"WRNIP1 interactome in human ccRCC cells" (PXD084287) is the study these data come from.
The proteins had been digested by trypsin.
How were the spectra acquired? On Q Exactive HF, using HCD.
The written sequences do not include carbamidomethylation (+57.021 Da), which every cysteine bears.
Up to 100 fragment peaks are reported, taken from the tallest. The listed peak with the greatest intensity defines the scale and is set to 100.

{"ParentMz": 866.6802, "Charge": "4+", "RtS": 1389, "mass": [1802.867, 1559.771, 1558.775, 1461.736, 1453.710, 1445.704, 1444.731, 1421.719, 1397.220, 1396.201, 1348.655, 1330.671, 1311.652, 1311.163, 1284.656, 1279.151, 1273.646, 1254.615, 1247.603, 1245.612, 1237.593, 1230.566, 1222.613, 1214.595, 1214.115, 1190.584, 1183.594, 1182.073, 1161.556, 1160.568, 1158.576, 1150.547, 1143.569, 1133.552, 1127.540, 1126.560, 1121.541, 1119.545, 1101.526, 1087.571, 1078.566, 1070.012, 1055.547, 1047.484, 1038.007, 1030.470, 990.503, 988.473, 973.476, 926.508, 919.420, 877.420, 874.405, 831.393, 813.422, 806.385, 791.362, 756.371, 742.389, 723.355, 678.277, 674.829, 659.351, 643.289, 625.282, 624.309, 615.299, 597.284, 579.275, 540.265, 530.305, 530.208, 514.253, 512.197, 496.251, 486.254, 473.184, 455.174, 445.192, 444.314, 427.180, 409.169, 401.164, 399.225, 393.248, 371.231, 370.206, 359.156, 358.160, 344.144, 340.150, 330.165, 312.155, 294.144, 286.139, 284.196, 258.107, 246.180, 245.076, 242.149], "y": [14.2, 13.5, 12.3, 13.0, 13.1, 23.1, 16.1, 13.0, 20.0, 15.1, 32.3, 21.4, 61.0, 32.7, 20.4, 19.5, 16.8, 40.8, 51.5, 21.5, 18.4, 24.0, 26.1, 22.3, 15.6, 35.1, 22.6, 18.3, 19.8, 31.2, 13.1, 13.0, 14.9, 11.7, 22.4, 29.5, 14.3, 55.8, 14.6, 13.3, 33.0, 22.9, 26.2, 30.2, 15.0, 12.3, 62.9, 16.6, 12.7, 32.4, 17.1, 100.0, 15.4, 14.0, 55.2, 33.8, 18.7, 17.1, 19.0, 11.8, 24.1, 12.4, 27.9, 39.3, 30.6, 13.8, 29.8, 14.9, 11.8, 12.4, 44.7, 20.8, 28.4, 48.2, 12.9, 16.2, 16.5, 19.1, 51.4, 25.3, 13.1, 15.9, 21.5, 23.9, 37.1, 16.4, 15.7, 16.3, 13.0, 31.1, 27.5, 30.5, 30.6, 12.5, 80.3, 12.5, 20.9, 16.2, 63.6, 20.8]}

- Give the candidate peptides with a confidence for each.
  TVEDLDGLIQQIYRDQDLTQEIAM[+15.9949]EHFVK (confidence 0.99)

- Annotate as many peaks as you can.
  y2 = 246.180, y3 = 393.248, y4 = 530.305, y5 = 659.351, y6 = 806.385, y7 = 877.420, y8 = 990.503, y9 = 1119.545, y10 = 1247.603, y10²⁺ = 624.309, y11 = 1348.655, y11²⁺ = 674.829, y12 = 1461.736, y16²⁺ = 988.473, y17²⁺ = 1070.012, y18²⁺ = 1126.560, y19²⁺ = 1190.584, y20²⁺ = 1254.615, y21²⁺ = 1311.163, y23²⁺ = 1396.201, y24²⁺ = 1453.710, y28³⁺ = 1121.541, b3 = 330.165, b4 = 445.192, b21²⁺ = 1237.593, y6-CH4SO = 742.389, y7-CH4SO = 813.422, y8-CH4SO = 926.508, y8-NH3 = 973.476, y9-CH4SO = 1055.547, y9-H2O = 1101.526, y10-NH3 = 1230.566, y10-H2O²⁺ = 615.299, y11-CH4SO = 1284.656, y12-NH3 = 1444.731, y13-H2O = 1558.775, y17-CH4SO²⁺ = 1038.007, y19-CH4SO²⁺ = 1158.576, y19-NH3²⁺ = 1182.073, y20-CH4SO²⁺ = 1222.613, y20-H2O²⁺ = 1245.612, y21-CH4SO²⁺ = 1279.151, y24-CH4SO²⁺ = 1421.719, b3-H2O = 312.155, b4-H2O = 427.180, b5-H2O = 540.265, int. IQ = 242.149, int. ED = 245.076, int. QE = 258.107, int. GLI = 284.196, int. LDG = 286.139, int. EDL-H2O = 340.150, int. VED = 344.144, int. EDL = 358.160, int. TQE = 359.156, int. IQQ = 370.206, int. LDGL = 399.225, int. DLDG = 401.164, int. EDLD = 473.184, y13-H2O iso1 = 1559.771

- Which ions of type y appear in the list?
  y2, y3, y4, y5, y6, y7, y8, y9, y10, y11, y12, y16, y17, y18, y19, y20, y21, y23, y24 and y28.

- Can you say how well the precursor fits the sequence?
  The calculated value is m/z 866.6817, and the resulting error is -1.7 ppm.

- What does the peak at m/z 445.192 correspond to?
  m/z 445.192 is assigned as b4, that is, the first 4 residues (TVED), charge 1+.